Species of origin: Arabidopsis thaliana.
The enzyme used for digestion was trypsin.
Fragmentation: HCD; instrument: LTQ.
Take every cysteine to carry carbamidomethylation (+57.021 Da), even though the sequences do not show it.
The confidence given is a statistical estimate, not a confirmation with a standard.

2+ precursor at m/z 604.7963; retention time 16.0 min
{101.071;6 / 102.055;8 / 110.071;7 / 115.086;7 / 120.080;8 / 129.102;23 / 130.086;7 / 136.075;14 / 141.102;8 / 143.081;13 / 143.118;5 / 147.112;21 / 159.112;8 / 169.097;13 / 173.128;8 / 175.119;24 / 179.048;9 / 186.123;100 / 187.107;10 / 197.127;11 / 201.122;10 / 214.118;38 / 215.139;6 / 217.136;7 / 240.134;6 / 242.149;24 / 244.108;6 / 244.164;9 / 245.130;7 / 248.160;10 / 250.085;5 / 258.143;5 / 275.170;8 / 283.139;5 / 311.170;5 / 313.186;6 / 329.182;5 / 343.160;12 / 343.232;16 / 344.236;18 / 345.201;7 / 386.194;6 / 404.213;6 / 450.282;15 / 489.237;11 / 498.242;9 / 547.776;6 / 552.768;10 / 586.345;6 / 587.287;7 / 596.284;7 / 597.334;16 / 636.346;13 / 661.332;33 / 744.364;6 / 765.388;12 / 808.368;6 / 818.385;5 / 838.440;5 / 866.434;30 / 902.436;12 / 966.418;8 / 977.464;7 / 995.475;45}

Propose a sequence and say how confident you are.
#1 NVETEADKFR (0.99)

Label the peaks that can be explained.
175.12 → y1
450.28 → y3
636.35 → y5
765.39 → y6
866.43 → y7
995.48 → y8
498.24 → y8^2+
547.78 → y9^2+
214.12 → b2
343.16 → b3
977.46 → y8-H2O
489.24 → y8-H2O^2+
186.12 → a2
596.28 → precursor-NH3^2+
102.06 → immonium E
120.08 → immonium F